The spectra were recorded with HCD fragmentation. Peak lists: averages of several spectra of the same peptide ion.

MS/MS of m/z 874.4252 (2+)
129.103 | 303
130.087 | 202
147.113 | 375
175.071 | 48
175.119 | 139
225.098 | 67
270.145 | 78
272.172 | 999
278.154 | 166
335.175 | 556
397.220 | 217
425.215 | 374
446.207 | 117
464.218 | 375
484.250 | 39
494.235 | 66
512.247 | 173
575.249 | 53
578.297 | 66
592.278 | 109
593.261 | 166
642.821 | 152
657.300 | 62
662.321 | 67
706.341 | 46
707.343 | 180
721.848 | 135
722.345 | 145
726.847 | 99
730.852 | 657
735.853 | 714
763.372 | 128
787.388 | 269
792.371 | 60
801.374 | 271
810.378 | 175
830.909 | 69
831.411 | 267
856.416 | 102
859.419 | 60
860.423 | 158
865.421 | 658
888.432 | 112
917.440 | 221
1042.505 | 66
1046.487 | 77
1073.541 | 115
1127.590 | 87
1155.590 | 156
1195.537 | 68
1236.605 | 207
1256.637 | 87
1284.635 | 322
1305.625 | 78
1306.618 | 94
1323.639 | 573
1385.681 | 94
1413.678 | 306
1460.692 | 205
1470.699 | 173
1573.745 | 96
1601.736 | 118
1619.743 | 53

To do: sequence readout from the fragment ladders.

For the precursor at m/z 874.4252 in charge state 2+, the neutral mass is 1746.836 Da.

y series read C-terminus first; origin at water plus a proton (19.018):
y1 147.113: +128.095 = K
y2 278.154: +131.041 = M
y3 335.175: +57.021 = G
y4 464.218: +129.043 = E
y5 593.261: +129.043 = E
y6 706.341: +113.080 = L/I
y7 763.372: +57.031 = G
y8 860.423: +97.051 = P
y9 917.440: +57.017 = G
y10 1073.541: +156.101 = R
y11 1236.605: +163.064 = Y
y12 1323.639: +87.034 = S
y13 1460.692: +137.053 = H
From the end of the y ladder to the whole peptide (MH+): 287.15 = a gap that could be M + R

b series read N-terminus first; origin at a proton (1.007):
b2 175.071: +174.064 = a gap that could be A + C, or S + S
b4 425.215: +250.144 = a gap that could be H + L/I
b5 512.247: +87.032 = S
b7 831.411: +319.164 = a gap that could be R + Y
b8 888.432: +57.021 = G
b10 1042.505: +154.073 = a gap that could be G + P
b11 1155.590: +113.085 = L/I
b12 1284.635: +129.045 = E
b13 1413.678: +129.043 = E
b14 1470.699: +57.021 = G
b15 1601.736: +131.037 = M
Remainder from the last b ion to MH+ minus water: 128.10 = K

The complement of y 1460.692 lies 113.09 from b 175.071: L/I

Combined: <174.064>LHSYRGPGLEEGMK. These steps give only the mass of each gap. Any L could be I.

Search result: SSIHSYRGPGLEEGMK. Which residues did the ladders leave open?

Gap 174.064 -> SS (174.064)
Calculated mass 1746.836 Da; observed 1746.836 Da.

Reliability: very strong
Ions assigned: 129.103 (y1-H2O); 130.087 (y1-NH3); 147.113 (y1); 175.071 (b2); 225.098 (internal HS); 270.145 (b3-H2O); 278.154 (y2); 335.175 (y3); 397.220 (a4); 425.215 (b4); 446.207 (y4-H2O); 464.218 (y4); 484.250 (a5); 494.235 (b5-H2O); 512.247 (b5); 575.249 (y5-H2O); 578.297 (b11++); 593.261 (y5); 642.821 (b12++); 657.300 (b6-H2O); 662.321 (y12++); 706.341 (y6); 707.343 (b13++); 721.848 (y13-H2O++); 722.345 (y13-NH3++); 726.847 (b14-H2O++); 730.852 (y13++); 735.853 (b14++); 763.372 (y7); 787.388 (y14++); 792.371 (b15-H2O++); 801.374 (b15++); 830.909 (y15++); 831.411 (b7); 860.423 (y8); 865.421 (prec-H2O++); 888.432 (b8); 917.440 (y9); 1042.505 (b10); 1073.541 (y10); 1127.590 (a11); 1155.590 (b11); 1236.605 (y11); 1256.637 (a12); 1284.635 (b12); 1305.625 (y12-H2O); 1306.618 (y12-NH3); 1323.639 (y12); 1385.681 (a13); 1413.678 (b13); 1460.692 (y13); 1470.699 (b14); 1573.745 (a15); 1601.736 (b15)